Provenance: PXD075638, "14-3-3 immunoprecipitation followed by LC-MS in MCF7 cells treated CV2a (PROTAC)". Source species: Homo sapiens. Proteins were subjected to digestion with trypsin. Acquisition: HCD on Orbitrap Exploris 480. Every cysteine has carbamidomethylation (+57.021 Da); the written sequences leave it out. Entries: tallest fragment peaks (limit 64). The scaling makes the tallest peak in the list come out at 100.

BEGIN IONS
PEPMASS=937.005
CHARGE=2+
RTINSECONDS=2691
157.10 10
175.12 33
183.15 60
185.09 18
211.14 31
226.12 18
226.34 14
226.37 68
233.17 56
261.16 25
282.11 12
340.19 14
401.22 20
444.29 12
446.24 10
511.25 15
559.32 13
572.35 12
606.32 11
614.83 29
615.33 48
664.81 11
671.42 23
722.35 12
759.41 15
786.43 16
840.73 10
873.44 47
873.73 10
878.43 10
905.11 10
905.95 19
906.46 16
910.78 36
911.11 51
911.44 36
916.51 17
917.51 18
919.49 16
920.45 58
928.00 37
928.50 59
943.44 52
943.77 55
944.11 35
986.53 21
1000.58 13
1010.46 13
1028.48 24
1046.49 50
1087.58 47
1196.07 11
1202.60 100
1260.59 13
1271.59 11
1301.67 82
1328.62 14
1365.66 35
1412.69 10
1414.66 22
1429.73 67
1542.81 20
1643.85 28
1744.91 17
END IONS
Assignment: KTTLQVDTLNAELAAER, probability 99%
PTMs: none
Chemical formula: C79H137N23O29
Calculated mass: 1871.9953 Da
Share of listed intensity explained: 38%
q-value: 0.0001
Species: Homo sapiens
Marked peaks: 175.12 y1, 446.24 y4, 559.32 y5, 759.41 y7, 873.44 y8, 986.53 y9, 1087.58 y10, 1202.60 y11, 1301.67 y12, 1429.73 y13, 1542.81 y14, 1643.85 y15, 1744.91 y16, 444.29 b4, 572.35 b5, 671.42 b6, 786.43 b7, 1000.58 b9, 1412.69 y13-NH3, 928.00 p-H2O 2+, 928.50 p-NH3 2+